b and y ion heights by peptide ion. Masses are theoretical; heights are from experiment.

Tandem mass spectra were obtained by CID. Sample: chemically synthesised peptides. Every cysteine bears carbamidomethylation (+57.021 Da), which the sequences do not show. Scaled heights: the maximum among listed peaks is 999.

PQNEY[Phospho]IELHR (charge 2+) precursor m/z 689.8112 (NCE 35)
* 226.119[120] b(2)
* 312.178[120] y(2)
* 340.162[70] b(3)
* 425.262[220] y(3)
* 455.713[20] y(6)^2
* 469.204[90] b(4)
* 520.234[10] y(7)^2
* 554.305[190] y(4)
* 577.255[190] y(8)^2
* 602.755[30] b(9)^2
* 641.285[999] y(9)^2
* 667.389[330] y(5)
* 712.234[90] b(5)
* 825.318[100] b(6)
* 910.418[280] y(6)
* 954.360[130] b(7)
* 1039.461[160] y(7)
* 1067.444[100] b(8)
* 1153.504[549] y(8)
* 1204.503[160] b(9)

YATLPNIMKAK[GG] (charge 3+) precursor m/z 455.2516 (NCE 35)
* 166.600[20] y(2)^2
* 235.108[410] b(2)
* 261.156[140] y(1)
* 296.168[170] y(4)^2
* 332.193[130] y(2)
* 336.155[90] b(3)
* 352.710[180] y(5)^2
* 409.731[30] y(6)^2
* 449.239[70] b(4)
* 458.258[160] y(7)^2
* 460.288[220] y(3)
* 514.800[300] y(8)^2
* 516.781[20] b(9)^2
* 546.292[90] b(5)
* 552.299[50] b(10)^2
* 565.324[679] y(9)^2
* 591.328[999] y(4)
* 600.842[90] y(10)^2
* 660.335[330] b(6)
* 704.412[170] y(5)
* 773.419[80] b(7)
* 818.455[30] y(6)
* 904.460[10] b(8)
* 915.508[70] y(7)

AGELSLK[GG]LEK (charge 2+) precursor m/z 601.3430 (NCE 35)
* 258.108[270] b(3)
* 276.155[110] y(2)
* 371.193[160] b(4)
* 372.734[20] y(5)^2
* 389.239[310] y(3)
* 407.227[20] b(7)^2
* 416.250[10] y(6)^2
* 458.225[110] b(5)
* 463.769[20] b(8)^2
* 472.792[120] y(7)^2
* 528.290[250] b(9)^2
* 537.314[130] y(8)^2
* 565.824[190] y(9)^2
* 571.309[130] b(6)
* 631.377[480] y(4)
* 744.461[410] y(5)
* 813.446[270] b(7)
* 831.493[999] y(6)
* 926.531[200] b(8)
* 944.578[320] y(7)
* 1055.573[290] b(9)
* 1073.620[40] y(8)